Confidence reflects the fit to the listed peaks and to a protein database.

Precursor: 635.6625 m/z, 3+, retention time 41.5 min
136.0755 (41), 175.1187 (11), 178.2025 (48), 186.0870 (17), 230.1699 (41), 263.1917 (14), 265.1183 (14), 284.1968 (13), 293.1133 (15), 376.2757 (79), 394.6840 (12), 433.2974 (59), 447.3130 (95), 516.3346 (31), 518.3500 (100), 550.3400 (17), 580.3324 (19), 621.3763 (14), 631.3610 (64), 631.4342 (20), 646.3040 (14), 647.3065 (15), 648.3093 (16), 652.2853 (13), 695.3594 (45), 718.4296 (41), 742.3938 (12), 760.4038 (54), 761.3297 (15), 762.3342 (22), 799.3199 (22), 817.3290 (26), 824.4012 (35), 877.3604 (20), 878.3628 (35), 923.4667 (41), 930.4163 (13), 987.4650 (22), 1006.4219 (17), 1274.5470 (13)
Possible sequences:
* EFQHQM[Oxidation]LASGELAAK[TMT6plex]: 0.90
Modifications: oxidation on M6 and a TMT 6/10/11-plex tag on K15
Calculated mass: 1903.9665 Da
Precursor error: -0.4 ppm
Matched intensity: 36%
Bonds covered: 6 of 14
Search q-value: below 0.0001
From protein: Methylmalonic aciduria type A homolog, mitochondrial (Mmaa, Q8C7H1)
Species: Mus musculus
Measured neutral mass: 1903.966 Da
Fragment assignments: whole tag (230.1699) | y1 (376.2757) | y2 (447.3130) | y3 (518.3500) | y4 (631.4342) | b5-H2O (652.2853) | y12-NH3^2 (742.3938) | b6-H2O (799.3199) | b6 (817.3290) | b7 (930.4163) | b11 (1274.5470)

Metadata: Taxonomy: Mus musculus. Recorded for this sample: run type: fraction series; material: liver; genotype: Hlcs floxed; time: 24 h fasted; tmt mix: eGFP-injected control and iCre-injected Hlcs liver knockout; fraction: 23. Enzyme used for proteolysis: trypsin. The spectra come from Orbitrap Fusion Lumos, and fragmentation was by HCD.